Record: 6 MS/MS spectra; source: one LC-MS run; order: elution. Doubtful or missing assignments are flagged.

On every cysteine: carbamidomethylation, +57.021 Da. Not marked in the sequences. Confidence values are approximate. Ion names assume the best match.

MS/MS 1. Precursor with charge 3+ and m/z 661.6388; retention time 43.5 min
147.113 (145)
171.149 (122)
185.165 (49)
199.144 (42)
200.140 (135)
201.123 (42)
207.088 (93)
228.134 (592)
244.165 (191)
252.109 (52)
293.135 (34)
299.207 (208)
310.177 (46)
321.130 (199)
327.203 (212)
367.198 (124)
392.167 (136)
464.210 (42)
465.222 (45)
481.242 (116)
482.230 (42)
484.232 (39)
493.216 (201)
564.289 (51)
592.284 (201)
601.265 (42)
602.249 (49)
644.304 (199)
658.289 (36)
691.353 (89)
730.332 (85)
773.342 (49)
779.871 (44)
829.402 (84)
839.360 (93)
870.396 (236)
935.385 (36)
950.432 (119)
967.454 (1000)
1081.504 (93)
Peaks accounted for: y1 +K (147.11), y2 +Y (310.18), y3 +G (367.20), y4 +N (481.24), y5 +Y (644.30), y6 +E (773.34), y7 +P (870.40), y8 +P (967.45), y8^2+ (484.23), y9 +N (1081.50), b3 +GGI (228.13), b4 +V (327.20), y4-NH3 (464.21), y8-NH3 (950.43), y10-NH3^2+ (601.27), y13-H3PO4^2+ (730.33), y14-H3PO4^2+ (779.87), y15-H3PO4^2+ (829.40), a3 (200.14), a4 (299.21), int. VV-CO (171.15), int. VV (199.14), int. HN (252.11), int. PPEYNG (658.29)
Candidate sequences:
  GGIVVT[Phospho]ASHNPPEYNGYK 0.55
  GGIVVTAS[Phospho]HNPPEYNGYK 0.40

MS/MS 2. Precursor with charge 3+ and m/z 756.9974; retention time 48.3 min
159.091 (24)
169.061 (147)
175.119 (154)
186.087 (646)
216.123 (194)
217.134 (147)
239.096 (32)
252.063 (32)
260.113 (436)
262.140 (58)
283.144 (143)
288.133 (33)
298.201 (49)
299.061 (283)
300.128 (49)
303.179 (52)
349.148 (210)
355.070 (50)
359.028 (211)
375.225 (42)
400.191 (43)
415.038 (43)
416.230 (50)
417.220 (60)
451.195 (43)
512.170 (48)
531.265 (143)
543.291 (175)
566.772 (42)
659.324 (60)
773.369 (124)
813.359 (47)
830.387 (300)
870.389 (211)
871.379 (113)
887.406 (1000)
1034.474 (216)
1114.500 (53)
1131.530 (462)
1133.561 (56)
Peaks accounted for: y1 +R (175.12), y2 +Q (303.18), y3 +N (417.22), y4 +N (531.27), y5 +Q (659.32), y6 +N (773.37), y7 +G (830.39), y8 +G (887.41), y9 +F (1034.47), y10 +P (1131.53), b2 +GQ (186.09), b3 +Y (349.15), y3-NH3 (400.19), y7-NH3 (813.36), y8-NH3 (870.39), y10-NH3 (1114.50), b2-NH3 (169.06), int. GQN (300.13)
Candidate sequences:
  GQYFGGGQNDNPFGGNQNNQR 0.99

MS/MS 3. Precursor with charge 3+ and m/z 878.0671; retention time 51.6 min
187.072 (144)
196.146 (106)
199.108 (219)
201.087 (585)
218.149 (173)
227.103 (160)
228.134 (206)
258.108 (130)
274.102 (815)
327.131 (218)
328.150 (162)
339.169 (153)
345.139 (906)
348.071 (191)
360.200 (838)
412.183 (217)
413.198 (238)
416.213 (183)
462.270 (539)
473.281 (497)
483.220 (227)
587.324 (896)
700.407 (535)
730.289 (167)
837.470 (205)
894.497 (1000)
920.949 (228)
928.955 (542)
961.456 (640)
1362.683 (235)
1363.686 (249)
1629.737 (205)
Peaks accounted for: y4 (360.20), y5 +I (473.28), y6 +N (587.32), y7 +L (700.41), y8 +H (837.47), b3 +SGE (274.10), b4 +A (345.14), y14-H3PO4 (1362.68), b4-H2O (327.13), b6-H2O (483.22), int. GE (187.07), int. PE-CO (199.11), int. EA (201.09), int. PE (227.10), int. LN (228.13), int. GEA (258.11), int. PEGQ (412.18), y14-H3PO4 M+1 (1363.69)
Candidate sequences:
  SGEAVGLPEGQM[Oxidation]GNS[Phospho]EVGHLNIGAGR 0.90

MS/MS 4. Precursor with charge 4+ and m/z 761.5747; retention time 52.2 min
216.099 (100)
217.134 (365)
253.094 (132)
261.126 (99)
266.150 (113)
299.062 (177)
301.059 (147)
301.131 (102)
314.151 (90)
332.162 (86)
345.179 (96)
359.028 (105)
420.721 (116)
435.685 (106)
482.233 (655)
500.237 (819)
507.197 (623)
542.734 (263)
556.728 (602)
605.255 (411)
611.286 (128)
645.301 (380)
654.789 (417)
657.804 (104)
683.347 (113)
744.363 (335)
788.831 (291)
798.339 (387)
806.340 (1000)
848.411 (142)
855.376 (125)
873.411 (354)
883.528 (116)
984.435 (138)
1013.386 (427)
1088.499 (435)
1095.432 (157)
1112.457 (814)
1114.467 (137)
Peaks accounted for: b9 (1013.39), b9^2+ (507.20), b10 +V (1112.46), b10^2+ (556.73), b11^2+ +P (605.26), b12^2+ +V (654.79), b15^2+ +STD (806.34), y4-H3PO4 (345.18), y5-H3PO4 (482.23), y6-H3PO4 (645.30), y7-H3PO4 (744.36), y8-H3PO4 (873.41), y10-H3PO4 (1088.50), b10-NH3 (1095.43), int. SQ (216.10), int. HD (253.09), int. YH (301.13), int. PFS-H2O (314.15), int. PFS (332.16), int. PVSTD (500.24)
Candidate sequences:
  GAEHDNHHDVPVSTDPFSQEVYHGISS[Phospho] picked at isotope +2 0.70
  GAEHDNHHDVPVSTDPFSQEVYHGIS[Phospho]S picked at isotope +2 0.20

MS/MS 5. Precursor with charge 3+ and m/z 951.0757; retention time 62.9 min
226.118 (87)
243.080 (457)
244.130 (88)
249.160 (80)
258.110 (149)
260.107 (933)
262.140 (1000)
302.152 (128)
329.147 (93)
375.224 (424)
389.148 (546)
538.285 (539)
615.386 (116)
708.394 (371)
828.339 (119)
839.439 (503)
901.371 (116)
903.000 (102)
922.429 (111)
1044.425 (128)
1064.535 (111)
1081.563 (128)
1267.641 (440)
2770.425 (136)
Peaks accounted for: y2 +DK (262.14), y3 +I (375.22), y4 +Y (538.29), y6 +GL (708.39), y7 +M (839.44), y9 +EI (1081.56), y10 +W (1267.64), b2 +MQ (260.11), b3 +E (389.15), y2-H2O (244.13), y9-NH3 (1064.54), b2-NH3 (243.08), b16-H3PO4^2+ (901.37), int. QE (258.11), int. IMG (302.15), int. QEA (329.15)
Candidate sequences:
  MQEASNGKDTM[Oxidation]T[Phospho]GHWEIMGLYIDK 0.30
  MQEASNGKDT[Phospho]M[Oxidation]TGHWEIMGLYIDK 0.30
  MQEAS[Phospho]NGKDTM[Oxidation]TGHWEIMGLYIDK 0.30

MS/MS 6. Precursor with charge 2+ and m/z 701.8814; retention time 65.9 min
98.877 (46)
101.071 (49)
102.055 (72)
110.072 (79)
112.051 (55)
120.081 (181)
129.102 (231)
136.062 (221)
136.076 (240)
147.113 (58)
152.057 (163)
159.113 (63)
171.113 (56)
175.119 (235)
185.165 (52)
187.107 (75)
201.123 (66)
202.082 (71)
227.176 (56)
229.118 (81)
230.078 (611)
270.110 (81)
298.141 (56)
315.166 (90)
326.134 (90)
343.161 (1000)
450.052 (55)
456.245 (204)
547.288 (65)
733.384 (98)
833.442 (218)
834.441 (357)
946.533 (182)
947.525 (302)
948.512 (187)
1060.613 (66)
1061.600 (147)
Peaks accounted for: y1 +R (175.12), y5 (547.29), y7 +SV (733.38), y8 +T (834.44), y9 +I (947.53), y10 +L (1060.61), b2 +ND (230.08), b3 +L (343.16), b4 +L (456.25), b3-NH3 (326.13), a2 (202.08), a3 (315.17), int. SV-CO (159.11), int. SV (187.11), int. LS (201.12), int. LL (227.18), int. DL (229.12)
Candidate sequences:
  NDLLITSVLSGN[Deamidated]R 0.95

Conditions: Source species: Bacillus subtilis. The sample: extract: phosphopeptide enrichment. Enzyme used for proteolysis: trypsin. Which instrument? TripleTOF 5600.